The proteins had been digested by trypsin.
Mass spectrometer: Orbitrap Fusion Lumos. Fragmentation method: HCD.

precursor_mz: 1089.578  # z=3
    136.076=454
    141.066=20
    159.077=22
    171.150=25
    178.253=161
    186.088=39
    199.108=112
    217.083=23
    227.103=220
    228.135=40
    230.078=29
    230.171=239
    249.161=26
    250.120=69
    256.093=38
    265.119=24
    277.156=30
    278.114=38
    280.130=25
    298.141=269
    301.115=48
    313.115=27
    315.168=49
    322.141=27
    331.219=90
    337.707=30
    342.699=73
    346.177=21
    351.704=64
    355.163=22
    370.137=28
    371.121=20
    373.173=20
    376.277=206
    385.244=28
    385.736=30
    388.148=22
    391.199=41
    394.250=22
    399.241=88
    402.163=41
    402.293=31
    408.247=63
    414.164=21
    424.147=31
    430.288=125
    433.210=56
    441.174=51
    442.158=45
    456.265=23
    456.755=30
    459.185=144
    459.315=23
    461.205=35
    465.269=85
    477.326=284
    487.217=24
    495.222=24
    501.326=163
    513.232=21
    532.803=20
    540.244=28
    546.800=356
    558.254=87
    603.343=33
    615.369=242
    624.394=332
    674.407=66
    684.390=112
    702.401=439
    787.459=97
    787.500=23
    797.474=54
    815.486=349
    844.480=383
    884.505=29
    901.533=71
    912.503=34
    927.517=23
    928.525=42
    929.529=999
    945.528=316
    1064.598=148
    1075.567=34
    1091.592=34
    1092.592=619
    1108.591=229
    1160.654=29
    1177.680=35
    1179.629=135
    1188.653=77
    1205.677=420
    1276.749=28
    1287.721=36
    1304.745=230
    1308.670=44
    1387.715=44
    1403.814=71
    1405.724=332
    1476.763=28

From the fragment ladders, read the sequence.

Precursor (3+) at m/z 1089.578: neutral mass 3265.712 Da.

Reading from the C-terminal end, the y series starts at water plus a proton (19.018):
y1 376.277: +357.259 = K(+229.16)
y2 477.326: +101.049 = T
y3 624.394: +147.068 = F
y4 787.459: +163.065 = Y
y5 844.480: +57.021 = G
y6 945.528: +101.048 = T
y7 1108.591: +163.063 = Y
y8 1179.629: +71.038 = A
y9 1308.670: +129.041 = E
y10 1405.724: +97.054 = P
y11 1476.763: +71.039 = A
MH+ exceeds the last y ion by 1789.96, corresponding to an open gap

b ions read from the N-terminal end; the starting point is a proton (1.007):
b1 331.219: +330.212 = T with the terminal +229.16
b2 430.288: +99.069 = V
b3 501.326: +71.038 = A
b4 615.369: +114.043 = N
b5 702.401: +87.032 = S
b6 815.486: +113.085 = L/I
b7 929.529: +114.043 = N
b8 1092.592: +163.063 = Y
b9 1205.677: +113.085 = L/I
b10 1304.745: +99.068 = V
b11 1403.814: +99.069 = V

From b 1403.814, y 1476.763 and the neutral mass: 387.15 = an open gap

What the steps support is (tmt)-TVANSLNYLVV<gap 387.15>APEAYTGYFTK(tmt); they leave the rest open. Any L could be I.

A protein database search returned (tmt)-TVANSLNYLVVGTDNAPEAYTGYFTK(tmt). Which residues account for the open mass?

- GTDN: calculated 387.139, observed 387.15
The peptide's calculated mass is 3265.691 Da.

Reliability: 0.99
Matched peaks:
Y immonium 136.08
internal-GT-H2O 141.07
internal-GT 159.08
internal-AN 186.09
internal-PE-CO 199.11
internal-TD 217.08
internal-PE 227.10
internal-LN 228.14
internal-DN 230.08
whole tag 230.17
internal-YL-CO 249.16
internal-NY-CO 250.12
internal-YT 265.12
internal-YL 277.16
internal-NY 278.11
internal-APE-H2O 280.13
internal-APE 298.14
internal-DNA 301.12
internal-NSL 315.17
internal-YTG 322.14
b1 331.22
internal-VGTD 373.17
y1 376.28
internal-GTDN 388.15
internal-LNY 391.20
internal-TDNA 402.16
a2 402.29
b2 430.29
y2-H2O 459.32
internal-PEAY 461.21
y2 477.33
b3 501.33
b4 615.37
y3 624.39
a5 674.41
b5-H2O 684.39
b5 702.40
y4 787.46
b6-H2O 797.47
b6 815.49
y5 844.48
a7 901.53
b7-NH3 912.50
y6-H2O 927.52
b7 929.53
y6 945.53
a8 1064.60
b8-NH3 1075.57
b8 1092.59
y7 1108.59
a9 1177.68
y8 1179.63
b9-NH3 1188.65
b9 1205.68
a10 1276.75
b10-NH3 1287.72
b10 1304.75
y9 1308.67
y10-H2O 1387.72
b11 1403.81
y10 1405.72
y11 1476.76